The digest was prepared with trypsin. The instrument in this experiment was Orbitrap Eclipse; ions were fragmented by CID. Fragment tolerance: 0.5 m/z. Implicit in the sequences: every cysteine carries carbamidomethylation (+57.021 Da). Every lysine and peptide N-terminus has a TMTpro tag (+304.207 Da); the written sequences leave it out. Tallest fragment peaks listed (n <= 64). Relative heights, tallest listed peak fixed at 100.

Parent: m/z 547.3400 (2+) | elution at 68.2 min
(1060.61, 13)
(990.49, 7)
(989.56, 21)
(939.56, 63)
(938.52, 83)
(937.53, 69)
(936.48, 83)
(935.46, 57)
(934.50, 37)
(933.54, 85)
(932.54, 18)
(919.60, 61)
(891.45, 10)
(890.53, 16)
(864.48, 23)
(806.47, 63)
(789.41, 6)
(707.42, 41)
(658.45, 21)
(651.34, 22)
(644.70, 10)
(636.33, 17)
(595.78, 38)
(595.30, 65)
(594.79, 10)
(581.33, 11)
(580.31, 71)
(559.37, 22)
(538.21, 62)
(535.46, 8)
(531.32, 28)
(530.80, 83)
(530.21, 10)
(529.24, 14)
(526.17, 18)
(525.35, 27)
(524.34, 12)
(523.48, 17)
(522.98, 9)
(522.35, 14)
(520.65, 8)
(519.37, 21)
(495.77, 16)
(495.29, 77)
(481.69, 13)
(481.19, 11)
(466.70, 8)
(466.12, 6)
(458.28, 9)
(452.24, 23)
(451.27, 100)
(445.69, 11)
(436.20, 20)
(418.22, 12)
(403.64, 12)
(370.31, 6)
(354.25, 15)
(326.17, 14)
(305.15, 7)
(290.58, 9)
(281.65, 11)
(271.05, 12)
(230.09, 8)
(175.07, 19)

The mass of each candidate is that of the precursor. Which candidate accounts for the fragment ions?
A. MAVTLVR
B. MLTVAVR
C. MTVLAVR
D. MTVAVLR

Option D, MTVAVLR. In terms of matched b and y ions, the counts are 5 for A, 4 for B, 7 for C and 9 for D.

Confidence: 0.95
Peak labels:
175.07: y1
458.28: y4
230.09: y4^2
658.45: y6
436.20: b1
636.33: b3
707.42: b4
806.47: b5
919.60: b6
370.31: y3-17
519.37: b2-18
789.41: b5-17
538.21: precursor-18^2